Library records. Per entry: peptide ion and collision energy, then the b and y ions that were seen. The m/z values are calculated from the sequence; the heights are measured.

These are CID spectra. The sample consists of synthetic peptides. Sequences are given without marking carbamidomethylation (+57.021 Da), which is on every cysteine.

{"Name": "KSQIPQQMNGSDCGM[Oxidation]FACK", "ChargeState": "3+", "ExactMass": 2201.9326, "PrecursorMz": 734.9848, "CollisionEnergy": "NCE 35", "productMz": [216.134, 307.143, 378.181, 405.727, 445.172, 457.277, 471.247, 502.685, 525.249, 528.269, 546.201, 554.330, 556.779, 574.712, 600.296, 631.734, 657.809, 672.284, 682.388, 697.254, 729.306, 761.283, 810.447, 825.312, 839.853, 873.839, 889.336, 913.387, 930.381, 941.487, 948.906, 1004.363, 1028.921, 1055.530, 1091.396, 1112.552, 1148.417, 1262.460, 1314.611], "abundance": [2.0, 6.0, 6.0, 1.0, 3.0, 40.0, 4.0, 6.0, 9.0, 4.0, 4.0, 1.0, 7.0, 5.0, 4.0, 9.0, 6.0, 2.0, 6.0, 6.0, 3.0, 3.0, 7.0, 2.0, 5.0, 100.0, 9.0, 8.0, 3.0, 6.0, 11.0, 9.0, 15.0, 5.0, 3.0, 2.0, 6.0, 5.0, 1.0], "ann": ["b2", "y2", "y3", "b7++", "y7++", "b4", "b8++", "y8++", "y4", "b9++", "y9++", "b5", "b10++", "y10++", "b11++", "y11++", "b12++", "y5", "b6", "y12++", "y6", "y13++", "b7", "y14++", "b15++", "y15++", "y7", "b16++", "y16++", "b8", "b17++", "y8", "b18++", "b9", "y9", "b10", "y10", "y11", "b12"]}

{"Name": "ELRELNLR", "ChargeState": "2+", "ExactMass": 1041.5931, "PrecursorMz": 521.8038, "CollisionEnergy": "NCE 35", "productMz": [175.119, 288.203, 399.235, 400.741, 402.246, 457.283, 515.330, 641.362, 644.373, 755.405, 868.489], "abundance": [5.0, 3.0, 2.0, 2.0, 4.0, 100.0, 8.0, 1.0, 8.0, 4.0, 8.0], "ann": ["y1", "y2", "b3", "y6++", "y3", "y7++", "y4", "b5", "y5", "b6", "b7"]}

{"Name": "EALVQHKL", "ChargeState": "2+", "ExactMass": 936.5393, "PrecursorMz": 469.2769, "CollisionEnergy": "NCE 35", "productMz": [201.087, 260.197, 312.695, 314.171, 339.682, 369.237, 397.256, 403.730, 404.756, 413.239, 525.314, 541.298, 624.383, 678.357, 737.467, 806.452, 808.504], "abundance": [28.0, 40.0, 20.0, 29.0, 3.0, 82.0, 48.0, 100.0, 55.0, 21.0, 69.0, 5.0, 69.0, 22.0, 36.0, 12.0, 1.0], "ann": ["b2", "y2", "y5++", "b3", "b6++", "y6++", "y3", "b7++", "y7++", "b4", "y4", "b5", "y5", "b6", "y6", "b7", "y7"]}

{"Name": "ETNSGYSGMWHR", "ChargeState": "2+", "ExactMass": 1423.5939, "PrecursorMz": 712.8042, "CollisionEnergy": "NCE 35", "productMz": [312.178, 497.222, 498.257, 540.738, 597.759, 629.298, 648.283, 652.257, 686.319, 773.351, 936.414, 993.436, 1080.468, 1113.431, 1194.511, 1250.490], "abundance": [19.2, 7.7, 38.5, 7.7, 46.1, 15.4, 38.5, 7.7, 73.1, 100.0, 30.8, 50.0, 23.1, 3.8, 7.7, 19.2], "ann": ["y2", "y8++", "y3", "y9++", "y10++", "y4", "y11++", "b6", "y5", "y6", "y7", "y8", "y9", "b10", "y10", "b11"]}

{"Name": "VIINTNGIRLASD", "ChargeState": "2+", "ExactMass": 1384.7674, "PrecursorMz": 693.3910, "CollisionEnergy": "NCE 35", "productMz": [213.160, 221.077, 292.114, 326.244, 405.198, 440.287, 491.296, 530.773, 541.334, 547.838, 561.299, 583.356, 587.315, 626.872, 643.857, 655.377, 674.383, 712.399, 731.405, 825.483, 845.448, 946.495, 981.584, 1060.538, 1094.668, 1165.705, 1173.622], "abundance": [9.1, 14.3, 2.6, 6.5, 9.1, 6.5, 15.6, 2.6, 10.4, 45.5, 67.5, 100.0, 85.7, 71.4, 10.4, 11.7, 11.7, 5.2, 15.6, 14.3, 15.6, 13.0, 22.1, 27.3, 13.0, 46.8, 19.5], "ann": ["b2", "y2", "y3", "b3", "y4", "b4", "b9++", "y10++", "b5", "b10++", "y5", "b11++", "y11++", "b12++", "y12++", "b6", "y6", "b7", "y7", "b8", "y8", "y9", "b9", "y10", "b10", "b11", "y11"]}

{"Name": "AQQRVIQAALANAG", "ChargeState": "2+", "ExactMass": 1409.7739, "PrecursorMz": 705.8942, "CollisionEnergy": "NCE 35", "productMz": [261.119, 332.156, 445.241, 484.263, 516.278, 540.320, 575.838, 583.331, 587.315, 632.860, 668.378, 670.376, 696.415, 715.373, 824.474, 828.457, 895.511, 966.548, 1079.632, 1150.669], "abundance": [2.0, 3.0, 4.0, 6.0, 3.0, 11.0, 9.0, 2.0, 2.0, 22.0, 100.0, 2.0, 7.0, 1.0, 5.0, 2.0, 5.0, 14.0, 13.0, 8.0], "ann": ["y3", "y4", "y5", "b4", "y6", "b10++", "b11++", "b5", "y7", "b12++", "b13++", "y13++", "b6", "y8", "b7", "y9", "b8", "b9", "b10", "b11"]}

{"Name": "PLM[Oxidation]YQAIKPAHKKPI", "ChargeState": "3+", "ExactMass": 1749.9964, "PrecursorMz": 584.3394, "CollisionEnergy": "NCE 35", "productMz": [211.144, 229.155, 311.705, 357.250, 358.180, 395.750, 459.798, 485.345, 516.340, 521.243, 529.789, 551.858, 565.307, 615.888, 622.404, 633.837, 649.301, 693.441, 697.419, 720.339, 761.932, 770.937, 790.493, 810.458, 827.479, 833.423, 918.588, 961.518], "abundance": [5.3, 31.6, 3.5, 7.0, 8.8, 17.5, 7.0, 5.3, 3.5, 10.5, 3.5, 38.6, 10.5, 3.5, 3.5, 7.0, 8.8, 1.8, 42.1, 10.5, 100.0, 64.9, 19.3, 3.5, 17.5, 17.5, 1.8, 3.5], "ann": ["b2", "y2", "y5++", "y3", "b3", "y7++", "y8++", "y4", "y9++", "b4", "b9++", "y10++", "b10++", "y11++", "y5", "b11++", "b5", "y6", "y12++", "b6", "b13++", "y13++", "y7", "b14++", "y14++", "b7", "y8", "b8"]}

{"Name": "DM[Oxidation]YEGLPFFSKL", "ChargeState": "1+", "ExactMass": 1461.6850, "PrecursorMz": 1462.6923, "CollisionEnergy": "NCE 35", "productMz": [494.297, 725.281, 738.419, 851.503, 908.524, 969.402, 1037.567, 1116.471, 1200.630, 1203.503, 1331.598, 1347.665], "abundance": [3.0, 5.0, 100.0, 6.0, 31.0, 3.0, 7.0, 9.0, 12.0, 6.0, 3.0, 43.0], "ann": ["y4", "b6", "y6", "y7", "y8", "b8", "y9", "b9", "y10", "b10", "b11", "y11"]}